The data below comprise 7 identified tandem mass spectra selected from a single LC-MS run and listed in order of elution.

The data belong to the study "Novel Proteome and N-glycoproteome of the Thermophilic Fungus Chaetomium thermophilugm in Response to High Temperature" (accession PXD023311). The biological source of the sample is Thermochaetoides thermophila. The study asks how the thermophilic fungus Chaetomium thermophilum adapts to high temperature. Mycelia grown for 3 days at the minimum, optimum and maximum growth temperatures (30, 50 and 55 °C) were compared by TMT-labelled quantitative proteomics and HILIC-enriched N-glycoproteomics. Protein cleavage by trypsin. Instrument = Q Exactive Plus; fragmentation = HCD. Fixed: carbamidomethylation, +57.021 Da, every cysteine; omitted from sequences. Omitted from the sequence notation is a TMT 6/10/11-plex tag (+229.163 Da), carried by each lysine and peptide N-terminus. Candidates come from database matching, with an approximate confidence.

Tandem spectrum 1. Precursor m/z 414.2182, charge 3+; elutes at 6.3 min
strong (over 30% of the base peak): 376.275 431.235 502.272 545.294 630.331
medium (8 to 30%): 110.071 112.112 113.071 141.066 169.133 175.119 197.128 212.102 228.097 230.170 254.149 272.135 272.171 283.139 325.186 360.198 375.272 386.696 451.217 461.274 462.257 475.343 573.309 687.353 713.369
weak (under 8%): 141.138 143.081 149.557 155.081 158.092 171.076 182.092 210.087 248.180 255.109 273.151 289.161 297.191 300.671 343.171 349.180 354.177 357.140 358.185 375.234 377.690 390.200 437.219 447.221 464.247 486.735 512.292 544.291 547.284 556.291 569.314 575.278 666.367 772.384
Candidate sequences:
1. CGQPGHISR: 90%
Mass error: -1.4 ppm | Residues whose order the peaks leave open: I7-S8
Marked peaks: y1 (175.119) | y3 (375.234) | y4 (512.292) | y5 (569.314) | y6 (666.367) | b1 (390.200) | b2 (447.221) | b3 (575.278) | y1-NH3 (158.092) | a3 (547.284) | immonium H (110.071) | tag ion (230.170)

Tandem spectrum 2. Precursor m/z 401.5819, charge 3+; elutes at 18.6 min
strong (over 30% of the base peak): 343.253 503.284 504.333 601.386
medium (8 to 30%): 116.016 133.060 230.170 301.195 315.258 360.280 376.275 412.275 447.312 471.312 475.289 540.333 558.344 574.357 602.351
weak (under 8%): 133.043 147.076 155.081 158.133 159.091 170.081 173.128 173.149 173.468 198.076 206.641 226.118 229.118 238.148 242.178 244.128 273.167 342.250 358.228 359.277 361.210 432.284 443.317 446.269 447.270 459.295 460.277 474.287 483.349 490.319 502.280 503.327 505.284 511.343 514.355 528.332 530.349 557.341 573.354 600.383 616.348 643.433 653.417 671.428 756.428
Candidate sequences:
1. LCVPGAK: 99%
Mass error: -1.7 ppm | Residues whose order the peaks leave open: none
Marked peaks: y1 (376.275) | y2 (447.312) | y3 (504.333) | y4 (601.386) | y4(2+) (301.195) | b1 (343.253) | b2 (503.284) | b3 (602.351) | b5 (756.428) | a1 (315.258) | a2 (475.289) | a3 (574.357) | int PG (155.081) | int PGA (226.118) | immonium C(cam) (133.043) | tag ion (230.170)

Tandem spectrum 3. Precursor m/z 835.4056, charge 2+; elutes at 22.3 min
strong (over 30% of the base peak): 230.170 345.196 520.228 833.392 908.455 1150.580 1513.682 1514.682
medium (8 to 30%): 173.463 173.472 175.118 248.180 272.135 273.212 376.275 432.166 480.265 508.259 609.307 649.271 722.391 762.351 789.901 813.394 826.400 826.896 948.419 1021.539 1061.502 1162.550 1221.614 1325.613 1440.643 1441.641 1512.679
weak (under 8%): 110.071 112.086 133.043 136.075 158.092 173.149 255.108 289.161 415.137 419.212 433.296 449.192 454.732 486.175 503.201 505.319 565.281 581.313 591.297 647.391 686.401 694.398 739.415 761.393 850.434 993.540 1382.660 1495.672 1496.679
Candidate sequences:
1. DYTLDAIEACNR: 99%
Mass error: -0.8 ppm | Residues whose order the peaks leave open: none
Marked peaks: y1 (175.118) | y2 (289.161) | y3 (449.192) | y4 (520.228) | y5 (649.271) | y6 (762.351) | y7 (833.392) | y8 (948.419) | y9 (1061.502) | y10 (1162.550) | y11 (1325.613) | b1 (345.196) | b2 (508.259) | b3 (609.307) | b4 (722.391) | b6 (908.455) | b7 (1021.539) | b8 (1150.580) | b9 (1221.614) | y1-NH3 (158.092) | y2-NH3 (272.135) | y3-NH3 (432.166) | y4-NH3 (503.201) | b3-H2O (591.297) | a2 (480.265) | a3 (581.313) | a4 (694.398) | a7 (993.540) | p-H2O(2+) (826.400) | p-NH3(2+) (826.896) | immonium R-NH3 (112.086) | immonium C(cam) (133.043) | immonium Y (136.075) | tag ion (230.170)

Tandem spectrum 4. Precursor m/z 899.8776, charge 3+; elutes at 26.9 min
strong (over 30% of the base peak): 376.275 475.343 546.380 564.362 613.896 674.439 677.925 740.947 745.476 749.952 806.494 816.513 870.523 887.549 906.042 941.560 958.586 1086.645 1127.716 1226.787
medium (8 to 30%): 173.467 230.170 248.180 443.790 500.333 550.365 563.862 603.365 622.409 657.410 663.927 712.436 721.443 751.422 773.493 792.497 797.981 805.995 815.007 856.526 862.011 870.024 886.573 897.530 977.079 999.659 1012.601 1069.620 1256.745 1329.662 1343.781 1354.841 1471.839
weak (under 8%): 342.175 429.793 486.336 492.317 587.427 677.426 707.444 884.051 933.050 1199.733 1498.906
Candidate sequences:
1. KGEIIQVQSGLQAAAAQAVK: 99%
Mass error: -1.8 ppm | Residues whose order the peaks leave open: G2-E3
Marked peaks: y1 (376.275) | y2 (475.343) | y3 (546.380) | y4 (674.439) | y5 (745.476) | y6 (816.513) | y7 (887.549) | y8 (958.586) | y9 (1086.645) | y10 (1199.733) | y11 (1256.745) | y12 (1343.781) | y13 (1471.839) | b1 (587.427) | b3 (773.493) | b4 (886.573) | b4(2+) (443.790) | b5 (999.659) | b5(2+) (500.333) | b6 (1127.716) | b6(2+) (564.362) | b7 (1226.787) | b7(2+) (613.896) | b8 (1354.841) | b8(2+) (677.925) | b9(2+) (721.443) | b10 (1498.906) | b10(2+) (749.952) | b11(2+) (806.494) | b12(2+) (870.523) | b13(2+) (906.042) | b14(2+) (941.560) | b15(2+) (977.079) | b16(2+) (1012.601) | y4-NH3 (657.410) | y9-NH3 (1069.620) | b9-H2O(2+) (712.436) | b10-H2O(2+) (740.947) | b11-NH3(2+) (797.981) | b12-NH3(2+) (862.011) | b13-NH3(2+) (897.530) | b14-NH3(2+) (933.050) | int QAAA (342.175) | tag ion (230.170)

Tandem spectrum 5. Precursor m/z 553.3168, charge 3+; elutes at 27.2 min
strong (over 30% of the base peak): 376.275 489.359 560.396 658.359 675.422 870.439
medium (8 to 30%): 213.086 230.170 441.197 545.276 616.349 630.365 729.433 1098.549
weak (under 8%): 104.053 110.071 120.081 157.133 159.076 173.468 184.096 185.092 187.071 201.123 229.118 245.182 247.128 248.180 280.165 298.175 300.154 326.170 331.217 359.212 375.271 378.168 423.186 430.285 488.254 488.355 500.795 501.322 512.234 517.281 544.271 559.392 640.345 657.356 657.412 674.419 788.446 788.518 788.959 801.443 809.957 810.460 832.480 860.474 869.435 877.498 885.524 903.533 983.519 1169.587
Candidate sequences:
1. EEGLPDIDALK: 99%
Mass error: -3.3 ppm | Residues whose order the peaks leave open: none
Marked peaks: y1 (376.275) | y2 (489.359) | y2(2+) (245.182) | y3 (560.396) | y4 (675.422) | y6 (903.533) | y7(2+) (500.795) | b1 (359.212) | b2 (488.254) | b3 (545.276) | b4 (658.359) | b6 (870.439) | b7 (983.519) | b8 (1098.549) | b9 (1169.587) | y4-H2O (657.412) | y6-H2O (885.524) | b4-H2O (640.345) | a1 (331.217) | a3 (517.281) | a4 (630.365) | int EG-CO (159.076) | int PD-CO (185.092) | int EG (187.071) | int DI-CO (201.123) | int PD (213.086) | int DI (229.118) | int EGL (300.154) | int LPD (326.170) | int PDID (441.197) | int PDIDA (512.234) | tag ion (230.170)

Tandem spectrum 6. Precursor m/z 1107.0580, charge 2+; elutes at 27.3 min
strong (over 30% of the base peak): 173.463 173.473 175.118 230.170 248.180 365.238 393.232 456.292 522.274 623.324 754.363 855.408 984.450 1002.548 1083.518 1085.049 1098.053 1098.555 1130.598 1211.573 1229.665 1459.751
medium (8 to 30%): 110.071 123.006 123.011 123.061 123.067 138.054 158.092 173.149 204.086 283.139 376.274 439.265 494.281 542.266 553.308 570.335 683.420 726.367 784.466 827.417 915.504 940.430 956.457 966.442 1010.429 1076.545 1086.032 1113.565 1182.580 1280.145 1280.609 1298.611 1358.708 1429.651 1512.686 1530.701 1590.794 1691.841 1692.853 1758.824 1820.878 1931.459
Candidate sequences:
1. YETMTEVQSMTINPALR: 99%
Mass error: -2.5 ppm | Residues whose order the peaks leave open: P14-L16
Marked peaks: y1 (175.118) | y4 (456.292) | y5 (570.335) | y6 (683.420) | y7 (784.466) | y8 (915.504) | y10 (1130.598) | y11 (1229.665) | y12 (1358.708) | y13 (1459.751) | y14 (1590.794) | y15 (1691.841) | y16 (1820.878) | b1 (393.232) | b2 (522.274) | b3 (623.324) | b4 (754.363) | b5 (855.408) | b6 (984.450) | b7 (1083.518) | b8 (1211.573) | b9 (1298.611) | b10 (1429.651) | b11 (1530.701) | y1-NH3 (158.092) | y4-NH3 (439.265) | y5-NH3 (553.308) | y10-NH3 (1113.565) | b6-H2O (966.442) | b9-H2O (1280.609) | b11-H2O (1512.686) | a1 (365.238) | a2 (494.281) | a4 (726.367) | a5 (827.417) | a6 (956.457) | p-H2O(2+) (1098.053) | p-NH3(2+) (1098.555) | int NPA (283.139) | tag ion (230.170) | y15 iso1 (1692.853)

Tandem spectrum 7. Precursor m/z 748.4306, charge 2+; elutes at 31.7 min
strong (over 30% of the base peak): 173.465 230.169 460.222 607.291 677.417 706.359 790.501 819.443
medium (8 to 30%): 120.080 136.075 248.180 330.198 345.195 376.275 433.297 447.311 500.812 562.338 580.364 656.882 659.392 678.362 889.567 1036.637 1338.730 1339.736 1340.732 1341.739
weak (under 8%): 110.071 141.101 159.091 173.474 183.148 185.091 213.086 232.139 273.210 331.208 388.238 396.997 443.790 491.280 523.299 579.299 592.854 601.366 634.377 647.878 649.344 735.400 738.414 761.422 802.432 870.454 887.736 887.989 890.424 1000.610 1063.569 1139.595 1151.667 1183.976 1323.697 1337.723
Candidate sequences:
1. DDFVLPFGK: 99%
Mass error: -1.4 ppm | Residues whose order the peaks leave open: none
Marked peaks: y1 (376.275) | y2 (433.297) | y3 (580.364) | y4 (677.417) | y5 (790.501) | y6 (889.567) | y7 (1036.637) | y8 (1151.667) | b1 (345.195) | b2 (460.222) | b3 (607.291) | b4 (706.359) | b5 (819.443) | b7 (1063.569) | a3 (579.299) | a4 (678.362) | immonium F (120.080) | tag ion (230.169)